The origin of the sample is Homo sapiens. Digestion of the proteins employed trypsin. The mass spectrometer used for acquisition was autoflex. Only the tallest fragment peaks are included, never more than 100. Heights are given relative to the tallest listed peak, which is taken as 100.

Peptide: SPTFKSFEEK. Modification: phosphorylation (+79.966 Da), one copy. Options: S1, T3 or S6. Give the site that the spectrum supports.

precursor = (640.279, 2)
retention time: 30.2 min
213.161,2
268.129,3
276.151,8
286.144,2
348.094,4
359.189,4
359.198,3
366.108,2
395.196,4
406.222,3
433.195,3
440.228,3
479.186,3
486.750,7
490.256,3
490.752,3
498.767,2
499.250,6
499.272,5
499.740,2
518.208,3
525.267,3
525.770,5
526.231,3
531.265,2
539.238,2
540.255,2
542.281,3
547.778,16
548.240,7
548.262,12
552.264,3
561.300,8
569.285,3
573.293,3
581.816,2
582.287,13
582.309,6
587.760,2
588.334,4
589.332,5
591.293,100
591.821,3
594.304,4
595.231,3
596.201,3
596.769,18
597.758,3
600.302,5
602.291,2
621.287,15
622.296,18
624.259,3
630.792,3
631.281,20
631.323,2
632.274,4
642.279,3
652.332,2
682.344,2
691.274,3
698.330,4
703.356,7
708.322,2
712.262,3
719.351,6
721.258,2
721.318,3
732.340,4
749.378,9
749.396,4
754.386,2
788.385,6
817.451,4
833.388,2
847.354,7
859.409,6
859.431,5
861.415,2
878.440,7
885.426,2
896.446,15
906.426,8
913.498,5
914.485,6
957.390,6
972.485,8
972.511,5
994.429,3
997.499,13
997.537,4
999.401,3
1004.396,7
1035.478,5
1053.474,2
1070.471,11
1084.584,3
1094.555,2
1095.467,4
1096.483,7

The signal assigned to b5 at 561.300, y6 at 847.354 and y7 at 994.429 is compatible with S6 and not with T3. When tested against y8++ at 548.240, b5 at 561.300 and y9++ at 596.769, the placement at S6 holds and the placement at S1 does not. S6 bears the modification, and the peptide is SPTFKS[+79.9663]FEEK.

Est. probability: 0.99
Fragment ions: {"b3-H2O": 268.129, "y2": 276.151, "b3": 286.144, "y8-H3PO4++": 499.250, "y8-H2O++": 539.238, "y9-H3PO4++": 547.778, "y8++": 548.240, "y4": 552.264, "b5": 561.300, "y9-H2O++": 587.760, "p-H3PO4++": 591.293, "y9++": 596.769, "y5-H3PO4": 621.287, "p-H2O++": 631.281, "y6-H3PO4": 749.378, "y6": 847.354, "y7-H3PO4": 896.446, "b8-H3PO4": 906.426, "y7": 994.429, "y8-H3PO4": 997.499, "b8": 1004.396, "b9-H3PO4": 1035.478, "y9-H3PO4": 1094.555, "y8": 1095.467}